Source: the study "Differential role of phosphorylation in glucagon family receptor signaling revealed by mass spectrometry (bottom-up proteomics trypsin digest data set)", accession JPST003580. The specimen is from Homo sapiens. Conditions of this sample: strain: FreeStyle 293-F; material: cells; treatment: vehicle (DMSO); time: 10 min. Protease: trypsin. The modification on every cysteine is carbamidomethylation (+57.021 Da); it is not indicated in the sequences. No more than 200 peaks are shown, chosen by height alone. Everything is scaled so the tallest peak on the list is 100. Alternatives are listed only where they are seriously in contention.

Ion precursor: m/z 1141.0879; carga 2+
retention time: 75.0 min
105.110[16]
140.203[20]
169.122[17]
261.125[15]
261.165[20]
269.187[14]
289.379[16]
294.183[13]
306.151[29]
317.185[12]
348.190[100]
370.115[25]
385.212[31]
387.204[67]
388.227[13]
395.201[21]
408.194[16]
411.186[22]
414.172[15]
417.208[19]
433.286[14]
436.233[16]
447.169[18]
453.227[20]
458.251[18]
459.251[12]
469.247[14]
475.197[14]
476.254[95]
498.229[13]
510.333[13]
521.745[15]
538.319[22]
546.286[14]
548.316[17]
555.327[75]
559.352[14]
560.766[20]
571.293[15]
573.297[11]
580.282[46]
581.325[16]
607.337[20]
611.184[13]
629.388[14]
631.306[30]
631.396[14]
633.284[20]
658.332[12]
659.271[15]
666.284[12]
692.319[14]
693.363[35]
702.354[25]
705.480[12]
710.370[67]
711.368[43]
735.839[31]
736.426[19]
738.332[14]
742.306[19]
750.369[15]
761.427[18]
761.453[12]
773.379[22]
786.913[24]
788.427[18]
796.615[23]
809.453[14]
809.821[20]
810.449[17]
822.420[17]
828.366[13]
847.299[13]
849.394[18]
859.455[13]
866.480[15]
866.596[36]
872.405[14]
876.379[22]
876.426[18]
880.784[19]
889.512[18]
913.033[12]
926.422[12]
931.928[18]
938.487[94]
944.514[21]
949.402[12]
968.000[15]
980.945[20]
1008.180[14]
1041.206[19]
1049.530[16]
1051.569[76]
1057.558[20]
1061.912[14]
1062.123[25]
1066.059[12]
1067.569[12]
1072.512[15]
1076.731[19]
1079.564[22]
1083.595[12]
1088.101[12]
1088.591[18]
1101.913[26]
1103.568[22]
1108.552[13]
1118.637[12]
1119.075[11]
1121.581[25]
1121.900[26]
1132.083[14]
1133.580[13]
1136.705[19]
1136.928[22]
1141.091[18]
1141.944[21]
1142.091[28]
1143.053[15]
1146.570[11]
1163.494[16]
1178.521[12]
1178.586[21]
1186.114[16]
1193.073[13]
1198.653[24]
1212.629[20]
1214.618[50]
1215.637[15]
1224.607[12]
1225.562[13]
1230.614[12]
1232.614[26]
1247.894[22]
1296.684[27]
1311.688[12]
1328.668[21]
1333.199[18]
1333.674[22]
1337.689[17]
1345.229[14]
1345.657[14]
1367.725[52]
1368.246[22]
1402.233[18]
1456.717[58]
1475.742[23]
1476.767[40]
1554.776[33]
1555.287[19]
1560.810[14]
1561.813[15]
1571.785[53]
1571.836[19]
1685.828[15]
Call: SIFISYLENYIEVETGYLK (good)
Mods: none; Chemical formula: C108H161N21O33; Calculated mass: 2280.1566 Da; Share of listed intensity explained: 19%; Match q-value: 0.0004; Source protein: Exocyst complex component 5 (EXOC5, O00471); Neutral mass: 2280.161 Da; Order not shown by the fragments: S1-F3, I4-S5, Y6-E8, T15-K19
Peaks accounted for:
348.19  b3+
548.32  b5+
581.33  y5+
693.36  b6-H2O+
710.37  y6+
711.37  y6+ isotope
809.45  y7+
938.49  y8+
1049.53  b9-H2O+
1051.57  y9+
1132.08  p-H2O++
1214.62  y10+
1230.61  b10+
1328.67  y11+
1554.78  b13-NH3+
1571.79  b13+